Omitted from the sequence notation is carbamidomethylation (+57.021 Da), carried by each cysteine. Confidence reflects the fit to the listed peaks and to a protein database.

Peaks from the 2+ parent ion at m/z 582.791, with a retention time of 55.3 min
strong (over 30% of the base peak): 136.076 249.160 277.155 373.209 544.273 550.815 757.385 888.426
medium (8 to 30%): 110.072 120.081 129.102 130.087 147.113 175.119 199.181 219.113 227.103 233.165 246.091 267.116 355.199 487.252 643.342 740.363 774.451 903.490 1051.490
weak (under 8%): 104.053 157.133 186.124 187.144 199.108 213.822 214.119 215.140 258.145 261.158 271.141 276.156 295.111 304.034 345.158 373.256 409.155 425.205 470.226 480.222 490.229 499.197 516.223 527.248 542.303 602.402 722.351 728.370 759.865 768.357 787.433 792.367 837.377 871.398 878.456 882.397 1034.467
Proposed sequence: IYMNVGNPEK
Probability: 0.99
Formula: C51H81N13O16S
Calculated mass: 1163.5645 Da
Share of listed intensity explained: 71%
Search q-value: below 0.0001
Protein match: Phosphoenolpyruvate synthase (ppsA, A0AAI8QG50)
Residues: 496-505
Organism: Helicobacter cinaedi
Order not shown by the fragments: none
What each peak is: immonium M at 104.053, y1-H2O+ at 129.102, y1-NH3+ at 130.087, immonium Y at 136.076, y1+ at 147.113, internal NV-CO at 186.124, internal PE-CO at 199.108, internal NV at 214.119, internal PE at 227.103, internal MN at 246.091, a2+ at 249.160, y2-H2O+ at 258.145, internal YM-CO at 267.116, internal NVG at 271.141, y2+ at 276.156, b2+ at 277.155, internal YM at 295.111, internal MNV at 345.158, y3-H2O+ at 355.199, y3+ at 373.209, internal YMN at 409.155, y4-NH3+ at 470.226, y4+ at 487.252, y5-NH3+ at 527.248, y5+ at 544.273, y6+ at 643.342, y7-NH3+ at 740.363, y7+ at 757.385, b7+ at 792.367, y8+ at 888.426, y9-NH3+ at 1034.467, y9+ at 1051.490

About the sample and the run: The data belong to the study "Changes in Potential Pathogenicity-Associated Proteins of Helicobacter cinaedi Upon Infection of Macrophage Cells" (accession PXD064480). The sample comes from Helicobacter cinaedi CCUG 18818 = ATCC BAA-847. Sample details: strain: ATCC BAA-847. Proteolysis was carried out with trypsin. MS/MS acquired on Q Exactive HF.